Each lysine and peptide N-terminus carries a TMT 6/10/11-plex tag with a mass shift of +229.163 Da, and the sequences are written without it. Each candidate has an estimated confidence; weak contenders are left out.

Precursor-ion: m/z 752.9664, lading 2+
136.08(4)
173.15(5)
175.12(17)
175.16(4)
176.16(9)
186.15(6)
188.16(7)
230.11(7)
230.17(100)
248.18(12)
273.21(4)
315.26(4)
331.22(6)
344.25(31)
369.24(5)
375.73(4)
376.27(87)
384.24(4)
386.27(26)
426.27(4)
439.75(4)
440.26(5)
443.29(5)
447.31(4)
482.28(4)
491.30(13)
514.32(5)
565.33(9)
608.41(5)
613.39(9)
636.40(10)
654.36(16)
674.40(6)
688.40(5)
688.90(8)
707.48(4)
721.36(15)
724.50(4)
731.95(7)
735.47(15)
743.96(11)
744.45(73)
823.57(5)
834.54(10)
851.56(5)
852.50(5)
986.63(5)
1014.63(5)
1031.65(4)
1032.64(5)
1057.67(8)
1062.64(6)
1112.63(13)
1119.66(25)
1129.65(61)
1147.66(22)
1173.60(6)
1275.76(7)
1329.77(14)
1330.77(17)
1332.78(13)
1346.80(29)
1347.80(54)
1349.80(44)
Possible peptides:
* RGPLVVYDK (near certain)
Modifications: only the fixed ones | Molecular formula: C64[13C]8H119N15[15N]2O17 | Calculated monoisotopic mass: 1503.9179 Da | Precursor error: +0.2 ppm | Bond coverage: 6 of 8 | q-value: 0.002
Labelled peaks: 136.08 (imm(Y)), 230.17 (whole tag), 376.27 (y1), 386.27 (b1), 426.27 (b2-NH3), 443.29 (b2), 491.30 (y2), 565.33 (b8++), 636.40 (b4-NH3), 654.36 (y3), 735.47 (b5-NH3), 743.96 (prec-H2O++), 744.45 (prec-NH3++), 823.57 (a6), 834.54 (b6-NH3), 851.56 (b6), 852.50 (y5), 986.63 (a7), 1014.63 (b7), 1062.64 (y7), 1112.63 (b8-NH3), 1119.66 (y8), 1129.65 (b8)

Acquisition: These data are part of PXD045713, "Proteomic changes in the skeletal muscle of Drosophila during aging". The sample was taken from Drosophila melanogaster. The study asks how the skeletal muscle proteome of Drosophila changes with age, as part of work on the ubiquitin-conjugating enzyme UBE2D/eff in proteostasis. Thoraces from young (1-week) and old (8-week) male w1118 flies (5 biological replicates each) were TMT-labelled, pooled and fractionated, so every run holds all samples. The digest was prepared with trypsin. Spectra from Orbitrap Fusion, fragmentation method HCD.